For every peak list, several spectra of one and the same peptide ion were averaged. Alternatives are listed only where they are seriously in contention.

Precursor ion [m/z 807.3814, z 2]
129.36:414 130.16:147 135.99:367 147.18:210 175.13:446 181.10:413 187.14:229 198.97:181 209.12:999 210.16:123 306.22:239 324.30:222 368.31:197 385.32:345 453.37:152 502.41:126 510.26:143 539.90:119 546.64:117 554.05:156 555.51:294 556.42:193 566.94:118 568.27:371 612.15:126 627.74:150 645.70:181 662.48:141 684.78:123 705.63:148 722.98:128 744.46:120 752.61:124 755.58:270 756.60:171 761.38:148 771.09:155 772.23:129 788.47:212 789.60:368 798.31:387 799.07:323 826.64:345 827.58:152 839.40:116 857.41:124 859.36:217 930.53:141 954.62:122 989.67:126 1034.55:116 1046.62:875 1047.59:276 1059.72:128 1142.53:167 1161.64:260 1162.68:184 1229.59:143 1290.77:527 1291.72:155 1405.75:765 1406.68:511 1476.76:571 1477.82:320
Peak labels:
| m/z | ion |
|---|---|
| 175.13 | y1 |
| 385.32 | y3 |
| 555.51 | y5 |
| 755.58 | y7 |
| 826.64 | y8 |
| 989.67 | y9 |
| 1046.62 | y10 |
| 1161.64 | y11 |
| 1290.77 | y12 |
| 1405.75 | y13 |
| 1476.76 | y14 |
| 209.12 | b2 |
| 324.30 | b3 |
| 453.37 | b4 |
| 568.27 | b5 |
| 788.47 | b7 |
| 859.36 | b8 |
| 930.53 | b9 |
| 1229.59 | b12 |
| 368.31 | y3-NH3 |
| 306.22 | b3-H2O |
| 181.10 | a2 |
| 798.31 | prec-H2O++ |
| 135.99 | Imm-Y |
| 756.60 | y7 M+1 |
| 827.58 | y8 M+1 |
| 1047.59 | y10 M+1 |
| 1162.68 | y11 M+1 |
| 1291.72 | y12 M+1 |
| 1406.68 | y13 M+1 |
| 1477.82 | y14 M+1 |
Best hit: HADEDGYAAEGIPLR
Confidence in the match: almost certain, 99%
Calculated monoisotopic mass: 1612.7481 Da; Matched intensity: 66%; Backbone bonds with an ion: 12 of 14; Stretches of unproven order: G11-I12, P13-L14

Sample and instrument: Source organism: Zea mays. Fragmentation method: HCD. Low-resolution MS/MS; allow 0.5 m/z on fragment masses.